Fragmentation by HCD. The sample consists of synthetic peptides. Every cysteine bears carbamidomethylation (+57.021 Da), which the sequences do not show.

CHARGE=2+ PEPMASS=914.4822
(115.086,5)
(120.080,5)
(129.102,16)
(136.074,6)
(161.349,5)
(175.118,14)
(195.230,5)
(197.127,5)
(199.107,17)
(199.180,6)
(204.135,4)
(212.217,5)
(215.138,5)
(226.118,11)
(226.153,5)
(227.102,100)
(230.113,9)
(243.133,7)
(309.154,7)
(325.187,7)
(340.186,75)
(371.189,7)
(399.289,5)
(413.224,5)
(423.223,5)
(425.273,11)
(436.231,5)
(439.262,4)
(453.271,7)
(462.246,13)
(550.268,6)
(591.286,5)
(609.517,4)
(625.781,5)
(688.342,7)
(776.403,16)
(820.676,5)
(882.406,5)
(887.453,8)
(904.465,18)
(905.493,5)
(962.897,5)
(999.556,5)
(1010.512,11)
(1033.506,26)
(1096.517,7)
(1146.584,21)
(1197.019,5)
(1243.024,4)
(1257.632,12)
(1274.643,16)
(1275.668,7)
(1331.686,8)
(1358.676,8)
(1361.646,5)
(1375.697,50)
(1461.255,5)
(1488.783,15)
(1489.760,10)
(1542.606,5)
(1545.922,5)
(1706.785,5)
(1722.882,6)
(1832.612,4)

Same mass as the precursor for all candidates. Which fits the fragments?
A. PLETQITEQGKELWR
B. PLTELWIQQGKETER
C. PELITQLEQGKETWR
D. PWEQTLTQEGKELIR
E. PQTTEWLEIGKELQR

Result: C, PELITQLEQGKETWR. Matched ions (b and y): 4 for A, 2 for B, 14 for C, 1 for D and 2 for E.

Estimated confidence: high, 99%
Fragment matches:
- y1 +R, 175.118
- y3 +TW, 462.246
- y4 +E, 591.286
- y6 +GK, 776.403
- y7 +Q, 904.465
- y8 +E, 1033.506
- y9 +L, 1146.584
- y10 +Q, 1274.643
- y11 +T, 1375.697
- y11 2+, 688.342
- y12 +I, 1488.783
- b2 +PE, 227.102
- b3 +L, 340.186
- b4 +I, 453.271
- y10-NH3, 1257.632
- y11-NH3, 1358.676
- a2, 199.107
- a4, 425.273
- IT-H2O internal, 197.127
- IT internal, 215.138
- TQ internal, 230.113
- EL internal, 243.133
- QLE internal, 371.189